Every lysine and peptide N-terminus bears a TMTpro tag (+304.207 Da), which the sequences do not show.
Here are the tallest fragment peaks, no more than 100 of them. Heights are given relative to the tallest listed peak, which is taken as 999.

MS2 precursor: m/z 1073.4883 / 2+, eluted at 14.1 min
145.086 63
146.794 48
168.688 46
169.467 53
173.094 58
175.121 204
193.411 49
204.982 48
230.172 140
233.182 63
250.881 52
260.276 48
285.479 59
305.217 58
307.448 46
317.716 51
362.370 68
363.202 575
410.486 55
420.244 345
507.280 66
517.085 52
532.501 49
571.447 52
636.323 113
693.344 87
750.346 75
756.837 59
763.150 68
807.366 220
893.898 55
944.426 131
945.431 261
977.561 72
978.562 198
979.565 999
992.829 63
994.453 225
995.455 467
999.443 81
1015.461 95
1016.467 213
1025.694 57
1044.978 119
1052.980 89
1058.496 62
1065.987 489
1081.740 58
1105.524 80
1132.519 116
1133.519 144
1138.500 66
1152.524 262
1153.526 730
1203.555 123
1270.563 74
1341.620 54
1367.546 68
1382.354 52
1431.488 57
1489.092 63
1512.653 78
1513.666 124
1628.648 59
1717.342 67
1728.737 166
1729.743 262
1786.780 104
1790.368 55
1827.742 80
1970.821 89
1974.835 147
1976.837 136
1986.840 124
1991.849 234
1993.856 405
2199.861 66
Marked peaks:
175.121 → y_1
363.202 → y_3
750.346 → y_8
807.366 → y_9
944.426 → y_10
1015.461 → y_11
1152.524 → y_12
420.244 → b_1
507.280 → b_2
636.323 → b_3
693.344 → b_4
994.453 → b_6
305.217 → cleaved tag
Suggested sequence: DSEGWDHAHGGGTGDTSR - 0.99
Formula: C81[13C]7H129N27[15N]2O34; Calculated mass: 2144.9432 Da; Explained intensity: 23%; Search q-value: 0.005; Protein match: Rabphilin-3A (Rph3a, P47708)

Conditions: The sample comes from Mus musculus. Protein digestion was performed with trypsin. Fragment spectra were generated by HCD and measured on Orbitrap Exploris 480.